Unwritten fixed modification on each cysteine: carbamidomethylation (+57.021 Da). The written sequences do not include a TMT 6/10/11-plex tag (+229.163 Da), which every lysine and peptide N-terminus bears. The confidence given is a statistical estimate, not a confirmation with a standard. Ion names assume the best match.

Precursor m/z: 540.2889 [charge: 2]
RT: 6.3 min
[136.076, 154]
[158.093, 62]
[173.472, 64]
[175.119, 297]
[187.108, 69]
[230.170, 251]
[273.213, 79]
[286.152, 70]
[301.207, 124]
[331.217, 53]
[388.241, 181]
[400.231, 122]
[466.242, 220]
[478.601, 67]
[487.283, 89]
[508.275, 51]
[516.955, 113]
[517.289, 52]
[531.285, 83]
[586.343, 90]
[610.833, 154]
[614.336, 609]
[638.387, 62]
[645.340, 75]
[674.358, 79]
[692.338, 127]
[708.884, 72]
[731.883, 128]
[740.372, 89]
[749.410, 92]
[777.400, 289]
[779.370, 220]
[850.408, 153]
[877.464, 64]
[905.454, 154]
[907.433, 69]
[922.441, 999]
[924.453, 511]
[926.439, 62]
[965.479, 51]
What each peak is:
Y immonium 136.076
y1-NH3 158.093
y1 175.119
whole tag 230.170
a1 273.213
y2-NH3 286.152
b1 301.207
b2 388.241
y3 466.242
prec-H2O^2 531.285
a4 586.343
b4 614.336
y5 692.338
b5 777.400
y6 779.370
a6 877.464
b6 905.454
Putative peptide: ASPEYQR - 95%
Modifications: only the fixed ones
Precursor error: +2.1 ppm
Matched intensity: 48%
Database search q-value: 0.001
Protein match: MI domain-containing protein (CHLRE_06g259800v5, A0A2K3DML4)
Protein positions: 335-341
Organism: Chlamydomonas reinhardtii
Measured neutral mass: 1078.563 Da
Order not fixed by the main ion series: P3-E4

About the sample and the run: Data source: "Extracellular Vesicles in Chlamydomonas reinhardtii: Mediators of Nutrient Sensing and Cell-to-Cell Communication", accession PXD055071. This one is from Chlamydomonas reinhardtii. Conditions of this sample: material: extracellular vesicles from culture medium. The proteins underwent trypsin digestion. Setup: Orbitrap Fusion, HCD.